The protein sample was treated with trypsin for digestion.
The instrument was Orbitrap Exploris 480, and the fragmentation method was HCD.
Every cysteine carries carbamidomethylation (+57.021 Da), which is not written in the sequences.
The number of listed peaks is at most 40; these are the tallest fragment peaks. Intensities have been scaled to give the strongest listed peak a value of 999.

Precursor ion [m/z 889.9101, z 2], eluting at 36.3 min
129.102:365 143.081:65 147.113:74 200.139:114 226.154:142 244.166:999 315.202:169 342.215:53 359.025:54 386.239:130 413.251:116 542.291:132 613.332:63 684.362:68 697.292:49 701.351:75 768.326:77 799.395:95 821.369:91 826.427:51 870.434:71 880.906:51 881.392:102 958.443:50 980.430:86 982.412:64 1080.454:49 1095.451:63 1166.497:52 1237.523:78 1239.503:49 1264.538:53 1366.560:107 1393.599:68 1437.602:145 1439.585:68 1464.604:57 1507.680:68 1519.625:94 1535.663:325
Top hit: AAAKAEAADAGEGEEAAPK with a sodium ion in place of a proton (+21.982 Da); the site is not settled, fairly confident, 90%
Assigned peaks: 244.166: y_2, 129.102: y_1-H2O, 1535.663: b_17, 315.202: y_3, 1437.602: y_15, 226.154: y_2-H2O, 542.291: b_6, 386.239: y_4, 413.251: b_5, 200.139: int AK, 1366.560: y_14, 881.392: prec-NH3^2+, 799.395: b_9, 980.430: y_10, 1237.523: y_13, 768.326: b_17^2+, 701.351: y_7, 147.113: y_1, 870.434: b_10, 1393.599: b_15, 684.362: b_8, 143.081: b_2, 613.332: b_7, 1095.451: y_11, 1464.604: b_16, 1264.538: b_14, 342.215: b_4, 1166.497: y_12, 880.906: prec-H2O^2+, 697.292: b_15^2+